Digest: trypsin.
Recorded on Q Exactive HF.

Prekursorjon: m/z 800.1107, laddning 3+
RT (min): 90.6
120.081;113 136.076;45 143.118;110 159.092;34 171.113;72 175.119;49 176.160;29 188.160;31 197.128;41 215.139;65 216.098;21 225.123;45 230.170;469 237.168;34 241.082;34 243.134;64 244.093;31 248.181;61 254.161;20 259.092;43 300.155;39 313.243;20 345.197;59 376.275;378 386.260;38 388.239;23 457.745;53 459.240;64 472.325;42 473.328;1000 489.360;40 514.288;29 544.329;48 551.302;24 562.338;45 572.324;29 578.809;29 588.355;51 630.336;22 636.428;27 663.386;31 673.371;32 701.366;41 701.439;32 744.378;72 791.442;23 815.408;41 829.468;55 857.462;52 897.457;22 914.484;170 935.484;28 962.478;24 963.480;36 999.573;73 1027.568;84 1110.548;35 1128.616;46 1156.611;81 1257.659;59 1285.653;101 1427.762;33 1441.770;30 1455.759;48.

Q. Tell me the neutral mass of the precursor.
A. The value is 2397.310 Da, the product of (m/z − 1.00728) and 3.

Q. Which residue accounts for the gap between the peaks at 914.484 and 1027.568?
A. Here the gap is 113.084, a match for leucine or isoleucine (L/I) with its residue mass of 113.084.

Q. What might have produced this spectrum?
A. RPFTQNLGLEELGIELDPK(tmt) (99%)

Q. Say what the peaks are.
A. Imm-F 120.081, int LG-CO 143.118, int LG 171.113, int LE-CO 215.139, int LE-H2O 225.123, cleaved tag 230.170, y2++ 237.168, int EE-H2O 241.082, int LE 243.134, b2 254.161, int EE 259.092, int GLE 300.155, y1 376.275, b8++ 457.745, y2 473.328, b9++ 514.288, b10++ 578.809, y3 588.355, b5 630.336, int PFTQNL 701.366, y4 701.439, b6 744.378, a7 829.468, b7 857.462, b8-NH3 897.457, b8 914.484, a9 999.573, b9 1027.568, a10 1128.616, b10 1156.611, a11 1257.659, b11 1285.653, a13 1427.762, b13 1455.759

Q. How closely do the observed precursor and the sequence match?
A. From the calculated m/z, 800.1108, an error of -0.2 ppm follows.

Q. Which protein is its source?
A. Dihydrolipoyl dehydrogenase, mitochondrial (Dld, O08749), residues 316 to 334.